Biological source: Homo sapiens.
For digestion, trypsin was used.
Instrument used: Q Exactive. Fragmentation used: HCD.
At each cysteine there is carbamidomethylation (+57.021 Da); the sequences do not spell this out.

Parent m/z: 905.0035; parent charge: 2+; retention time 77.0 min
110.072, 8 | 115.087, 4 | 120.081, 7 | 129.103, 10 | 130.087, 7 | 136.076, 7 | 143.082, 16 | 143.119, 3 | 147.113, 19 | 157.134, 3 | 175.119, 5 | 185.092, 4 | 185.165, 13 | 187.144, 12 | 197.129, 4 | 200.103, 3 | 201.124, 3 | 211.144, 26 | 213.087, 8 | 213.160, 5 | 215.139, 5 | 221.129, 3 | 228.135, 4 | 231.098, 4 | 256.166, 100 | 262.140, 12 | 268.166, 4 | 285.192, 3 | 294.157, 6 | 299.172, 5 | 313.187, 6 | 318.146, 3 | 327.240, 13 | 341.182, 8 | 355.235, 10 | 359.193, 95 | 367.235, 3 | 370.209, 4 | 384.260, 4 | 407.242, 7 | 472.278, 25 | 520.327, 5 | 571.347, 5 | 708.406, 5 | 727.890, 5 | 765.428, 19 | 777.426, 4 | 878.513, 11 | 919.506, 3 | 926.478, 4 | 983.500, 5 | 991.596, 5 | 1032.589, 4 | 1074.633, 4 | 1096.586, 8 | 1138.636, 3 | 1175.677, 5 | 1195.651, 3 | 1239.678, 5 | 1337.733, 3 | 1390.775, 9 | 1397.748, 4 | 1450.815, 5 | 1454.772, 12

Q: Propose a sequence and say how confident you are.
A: AALVGGTTM(ox)IIGHVLPDK
Probability: 0.99
Not ruled out: none close

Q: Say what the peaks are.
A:
110.072	imm. H
115.087	a2
129.103	y1-H2O
130.087	y1-NH3
143.082	b2
147.113	y1
185.092	int. PD-CO
185.165	int. LV-CO
211.144	int. LP
213.087	int. PD
213.160	int. LV
256.166	b3
262.140	y2
294.157	int. GHV
327.240	a4
341.182	y3-H2O
355.235	b4
359.193	y3
407.242	int. IGHV
472.278	y4
571.347	y5
708.406	y6
727.890	y14(2+)
765.428	y7
777.426	y15(2+)
878.513	y8
991.596	y9
1074.633	y10-CH4SO
1138.636	y10
1175.677	y11-CH4SO
1239.678	y11
1337.733	b14
1390.775	y14-CH4SO
1397.748	y13
1450.815	b15
1454.772	y14

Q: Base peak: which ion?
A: m/z 256.166 is b3: the first 3 residues (AAL), charge 1+.

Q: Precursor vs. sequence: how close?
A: Since the calculated m/z is 905.0006, the error works out to +3.2 ppm.

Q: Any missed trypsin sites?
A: None present.